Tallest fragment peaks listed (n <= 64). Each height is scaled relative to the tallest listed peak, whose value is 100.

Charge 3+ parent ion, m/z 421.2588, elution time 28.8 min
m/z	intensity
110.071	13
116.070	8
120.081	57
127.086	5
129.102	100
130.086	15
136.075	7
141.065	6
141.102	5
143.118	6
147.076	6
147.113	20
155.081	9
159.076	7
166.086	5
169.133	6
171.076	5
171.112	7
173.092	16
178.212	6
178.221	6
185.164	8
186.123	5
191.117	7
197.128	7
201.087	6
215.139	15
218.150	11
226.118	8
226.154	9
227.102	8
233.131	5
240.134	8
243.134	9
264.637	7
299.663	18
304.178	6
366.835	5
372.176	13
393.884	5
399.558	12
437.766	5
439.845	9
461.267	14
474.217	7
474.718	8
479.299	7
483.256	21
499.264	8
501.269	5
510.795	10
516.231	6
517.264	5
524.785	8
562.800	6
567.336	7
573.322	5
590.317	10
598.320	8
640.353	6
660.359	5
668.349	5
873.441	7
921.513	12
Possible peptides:
- KLVAENKFGKK (0.99)
Formula: C58H100N16O15; Error: -0.7 ppm; Backbone bonds with an ion: 5 of 10; Protein match: Hydroxyacyl-coenzyme A dehydrogenase, mitochondrial (HADH, Q16836); Residues: 295-305; Species: Homo sapiens
Explained peaks: 129.102 = y1-H2O | 120.081 = imm F | 147.113 = y1 | 130.086 = y1-NH3 | 461.267 = y8++ | 921.513 = y8 | 510.795 = y9++ | 479.299 = y4 | 567.336 = y10++

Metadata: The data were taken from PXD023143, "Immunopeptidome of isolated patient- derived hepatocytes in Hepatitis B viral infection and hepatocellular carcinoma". The biological material was derived from Homo sapiens. Conditions of this sample: extract: HLA-I bound peptides (immunoprecipitation). The spectra come from peptides that were not subjected to protease digestion. MS instrument: Orbitrap Fusion Lumos | fragmentation: HCD.